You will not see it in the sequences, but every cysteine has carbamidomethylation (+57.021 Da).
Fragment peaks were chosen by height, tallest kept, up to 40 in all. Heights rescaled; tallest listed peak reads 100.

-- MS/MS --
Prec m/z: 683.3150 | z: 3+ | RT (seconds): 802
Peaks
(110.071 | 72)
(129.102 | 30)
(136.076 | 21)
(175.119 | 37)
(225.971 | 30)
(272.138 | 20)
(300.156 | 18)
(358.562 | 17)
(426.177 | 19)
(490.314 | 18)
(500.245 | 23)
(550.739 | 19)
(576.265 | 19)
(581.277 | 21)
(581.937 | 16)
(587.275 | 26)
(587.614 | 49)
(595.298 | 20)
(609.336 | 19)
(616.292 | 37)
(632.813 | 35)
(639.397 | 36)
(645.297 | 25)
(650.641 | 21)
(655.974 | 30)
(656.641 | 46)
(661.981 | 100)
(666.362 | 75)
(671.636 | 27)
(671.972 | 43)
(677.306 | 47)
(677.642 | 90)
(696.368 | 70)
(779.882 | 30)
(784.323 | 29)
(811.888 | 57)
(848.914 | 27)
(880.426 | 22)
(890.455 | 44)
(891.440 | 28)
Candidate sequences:
- NSSHGSVDINM[+15.9949]GHSSFISR (prob. 0.90)
Elemental formula: C83H130N28O31S
Precursor error: +2.6 ppm
Intensity explained: 53%
Bond coverage: 10 of 18
Measured neutral mass: 2046.923 Da
Stretches of unproven order: G5-D8, N10-M11, G12-H13, S15-S18
What each peak is: y1 at 175.119, y5 at 609.336, y6 at 696.368, y8 at 890.455, y10 2+ at 576.265, y11 2+ at 632.813, y15 2+ at 811.888, y16 2+ at 880.426, y17 3+ at 616.292, y18 3+ at 645.297, b4 at 426.177, b8 at 784.323, y15-CH4SO 2+ at 779.882, parent-CH4SO 3+ at 661.981, parent-H2O 3+ at 677.306, parent-NH3 3+ at 677.642, imm H at 110.071

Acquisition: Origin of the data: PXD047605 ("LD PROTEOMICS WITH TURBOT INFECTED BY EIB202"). Species of origin: Scophthalmus maximus. Protease for the digest: trypsin. Acquisition: HCD on Q Exactive HF.